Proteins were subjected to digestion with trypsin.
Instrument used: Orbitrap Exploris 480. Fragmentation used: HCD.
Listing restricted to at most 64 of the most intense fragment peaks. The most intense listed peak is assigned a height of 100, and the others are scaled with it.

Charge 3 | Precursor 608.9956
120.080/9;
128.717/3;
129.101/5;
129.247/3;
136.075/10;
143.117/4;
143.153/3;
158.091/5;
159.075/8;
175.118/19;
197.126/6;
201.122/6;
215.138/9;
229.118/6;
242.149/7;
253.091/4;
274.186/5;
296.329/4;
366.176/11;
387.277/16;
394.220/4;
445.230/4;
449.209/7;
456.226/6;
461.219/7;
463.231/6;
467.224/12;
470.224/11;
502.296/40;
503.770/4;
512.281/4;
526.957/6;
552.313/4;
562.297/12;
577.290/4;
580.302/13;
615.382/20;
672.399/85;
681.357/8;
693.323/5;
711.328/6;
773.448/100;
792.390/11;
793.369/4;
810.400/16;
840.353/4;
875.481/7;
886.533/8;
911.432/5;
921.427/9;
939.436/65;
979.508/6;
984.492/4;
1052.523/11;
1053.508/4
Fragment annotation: 175.12 y1, 274.19 y2, 387.28 y3, 502.30 y4, 615.38 y5, 672.40 y6, 773.45 y7, 886.53 y8, 229.12 b2, 366.18 b3, 467.22 b4, 580.30 b5, 681.36 b6, 810.40 b7, 939.44 b8, 470.22 b8^2, 1052.52 b9, 577.29 b10^2, 158.09 y1-NH3, 449.21 b4-H2O, 562.30 b5-H2O, 792.39 b7-H2O, 921.43 b8-H2O, 461.22 b8-H2O^2, 201.12 a2, 552.31 a5, 159.08 int TG, 197.13 int TI-H2O, 215.14 int TI, 445.23 int TITE
Best hit: VEHTITEEITGIDIVR (confidence 99%)
Theoretical neutral mass: 1823.9629 Da; Error: +1.1 ppm; Intensity explained: 81%; Backbone bonds with an ion: 14 of 15; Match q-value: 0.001; Peptide ends: one end was not made by the enzyme; Order not shown by the fragments: V1-E2